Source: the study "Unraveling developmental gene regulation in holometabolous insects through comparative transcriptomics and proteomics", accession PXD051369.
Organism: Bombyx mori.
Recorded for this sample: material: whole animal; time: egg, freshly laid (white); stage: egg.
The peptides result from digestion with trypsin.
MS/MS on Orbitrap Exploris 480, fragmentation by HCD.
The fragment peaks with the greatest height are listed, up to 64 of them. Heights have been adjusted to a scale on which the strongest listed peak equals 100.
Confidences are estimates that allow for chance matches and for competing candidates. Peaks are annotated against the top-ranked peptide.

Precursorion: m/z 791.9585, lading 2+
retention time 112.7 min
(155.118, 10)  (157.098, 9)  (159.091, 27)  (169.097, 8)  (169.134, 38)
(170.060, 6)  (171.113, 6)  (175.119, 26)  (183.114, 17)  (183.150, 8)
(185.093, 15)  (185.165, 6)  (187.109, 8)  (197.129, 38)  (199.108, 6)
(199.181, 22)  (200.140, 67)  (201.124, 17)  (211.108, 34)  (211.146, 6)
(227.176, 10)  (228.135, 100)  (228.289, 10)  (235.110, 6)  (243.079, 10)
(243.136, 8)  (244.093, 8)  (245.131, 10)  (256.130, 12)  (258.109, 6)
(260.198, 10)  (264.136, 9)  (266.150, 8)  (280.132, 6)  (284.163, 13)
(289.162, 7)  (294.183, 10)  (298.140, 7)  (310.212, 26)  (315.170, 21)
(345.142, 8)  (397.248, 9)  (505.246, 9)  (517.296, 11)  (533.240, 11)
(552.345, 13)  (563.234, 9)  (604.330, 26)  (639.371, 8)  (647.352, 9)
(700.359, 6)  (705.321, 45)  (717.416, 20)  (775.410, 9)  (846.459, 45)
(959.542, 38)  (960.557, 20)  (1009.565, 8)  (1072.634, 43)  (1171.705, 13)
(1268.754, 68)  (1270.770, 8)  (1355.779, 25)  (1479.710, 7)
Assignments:
m/z 157.10: int(SP-CO)
m/z 169.13: int(PV-CO)
m/z 183.11: int(LS-H2O)
m/z 185.09: int(SP)
m/z 197.13: int(PV)
m/z 199.18: int(LL-CO)
m/z 200.14: a2
m/z 201.12: int(LS)
m/z 211.11: b2-NH3
m/z 227.18: int(LL)
m/z 228.14: b2
m/z 243.14: int(LE)
m/z 258.11: int(EQ)
m/z 260.20: y2
m/z 266.15: int(SPV-H2O)
m/z 284.16: int(SPV)
m/z 298.14: b3-NH3
m/z 310.21: int(PVL)
m/z 315.17: b3
m/z 345.14: int(SEQ)
m/z 397.25: int(LSPV)
m/z 517.30: y4
m/z 604.33: y5
m/z 717.42: y6
m/z 846.46: y7
m/z 959.54: y8
m/z 1072.63: y9
m/z 1171.71: y10
m/z 1268.75: y11
m/z 1355.78: y12
What it could be:
#1 NLSPVLLEISEQLK: 0.99
Modifications: none
Monoisotopic mass: 1581.8978 Da
Error: +3.0 ppm
Bonds covered: 10 of 13
Protein's organism: Bombyx mori
Precursor neutral mass: 1581.902 Da
Order not shown by the fragments: N1-L2, E11-Q12, L13-K14